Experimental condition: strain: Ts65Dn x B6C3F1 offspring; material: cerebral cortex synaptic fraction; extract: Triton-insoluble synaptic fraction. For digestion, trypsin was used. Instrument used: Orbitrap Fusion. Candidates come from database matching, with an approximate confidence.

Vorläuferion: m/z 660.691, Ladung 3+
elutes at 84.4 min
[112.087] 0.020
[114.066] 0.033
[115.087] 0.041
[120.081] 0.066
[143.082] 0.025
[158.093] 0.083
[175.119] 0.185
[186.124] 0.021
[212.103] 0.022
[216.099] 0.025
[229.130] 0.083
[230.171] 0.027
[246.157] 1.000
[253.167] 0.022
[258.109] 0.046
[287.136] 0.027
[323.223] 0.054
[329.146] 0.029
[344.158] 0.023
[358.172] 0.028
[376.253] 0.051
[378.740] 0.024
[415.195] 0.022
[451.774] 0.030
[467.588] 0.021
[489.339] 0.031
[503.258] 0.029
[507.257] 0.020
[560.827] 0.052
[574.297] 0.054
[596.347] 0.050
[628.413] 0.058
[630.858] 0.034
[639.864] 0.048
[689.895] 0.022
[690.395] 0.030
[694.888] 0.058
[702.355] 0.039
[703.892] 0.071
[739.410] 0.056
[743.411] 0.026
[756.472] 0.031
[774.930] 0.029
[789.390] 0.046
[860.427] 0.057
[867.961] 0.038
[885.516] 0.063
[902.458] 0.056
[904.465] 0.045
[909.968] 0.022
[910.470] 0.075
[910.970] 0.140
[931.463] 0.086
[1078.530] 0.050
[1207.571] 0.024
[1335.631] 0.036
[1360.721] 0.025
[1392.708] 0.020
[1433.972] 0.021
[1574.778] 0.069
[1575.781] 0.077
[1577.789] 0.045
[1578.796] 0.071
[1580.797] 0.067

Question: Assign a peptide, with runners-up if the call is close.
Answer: (+304.21)-ALRQEFAASQAAADAR (0.99)

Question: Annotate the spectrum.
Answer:
112.087  R-NH3 immonium
115.087  int(AA-CO)
120.081  F immonium
143.082  int(AA)
158.093  y1-NH3
175.119  y1
216.099  int(SQ)
229.130  y2-NH3
246.157  y2
258.109  int(QE)
287.136  int(ASQ)
323.223  b3++
329.146  int(AAAD)
344.158  y3-NH3
358.172  int(AASQ)
376.253  b1
378.740  b4-NH3++
415.195  y4-NH3
451.774  b5++
489.339  b2
503.258  y5
560.827  b7++
574.297  y6
596.347  b8++
628.413  b3-NH3
630.858  b9-H2O++
639.864  b9++
694.888  b10-H2O++
702.355  y7
703.892  b10++
739.410  b11++
756.472  b4-NH3
774.930  b12++
789.390  y8
860.427  y9
867.961  b14++
885.516  b5-NH3
931.463  y10
1078.530  y11
1207.571  y12
1335.631  y13

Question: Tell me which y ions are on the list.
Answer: y1, y2, y5, y6, y7, y8, y9, y10, y11, y12 and y13.

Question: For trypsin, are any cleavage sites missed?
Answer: 1, namely after R3.

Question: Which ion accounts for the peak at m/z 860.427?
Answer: The ion y9 accounts for m/z 860.427: the last 9 residues (ASQAAADAR), charge 1+.

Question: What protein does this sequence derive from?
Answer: Mitochondrial import inner membrane translocase subunit TIM16 (Pam16, Q9CQV1), residues 23 to 38.